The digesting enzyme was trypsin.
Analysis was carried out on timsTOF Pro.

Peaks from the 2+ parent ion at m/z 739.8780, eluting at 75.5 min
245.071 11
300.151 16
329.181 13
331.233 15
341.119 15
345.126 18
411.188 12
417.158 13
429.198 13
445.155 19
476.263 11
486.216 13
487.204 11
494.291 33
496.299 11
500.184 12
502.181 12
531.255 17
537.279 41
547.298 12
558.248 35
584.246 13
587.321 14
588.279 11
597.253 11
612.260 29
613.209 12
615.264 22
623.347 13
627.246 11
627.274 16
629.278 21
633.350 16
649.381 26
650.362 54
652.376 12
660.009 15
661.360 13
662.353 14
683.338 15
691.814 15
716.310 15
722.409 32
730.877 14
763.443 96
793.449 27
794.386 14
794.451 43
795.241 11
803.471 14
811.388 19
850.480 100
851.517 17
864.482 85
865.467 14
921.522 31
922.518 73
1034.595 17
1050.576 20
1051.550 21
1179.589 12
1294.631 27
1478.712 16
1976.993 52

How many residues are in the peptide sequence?
A total of 13 residues.

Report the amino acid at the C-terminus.
Arginine, symbol R.

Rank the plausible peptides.
LADEEASLLQFSR - 0.99

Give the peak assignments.
b3 300.151
b4-H2O 411.188
b4 429.198
ADEE internal 445.155
y4 537.279
b5 558.248
b6 629.278
y5 650.362
y12^2+ 683.338
b7 716.310
parent-H2O^2+ 730.877
y6 763.443
b8-H2O 811.388
y7 850.480
y8 921.522
y10 1179.589
y11 1294.631

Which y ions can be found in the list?
y4, y5, y6, y7, y8, y10, y11 and y12.

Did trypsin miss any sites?
It has none.

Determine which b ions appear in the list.
b3, b4, b5, b6 and b7.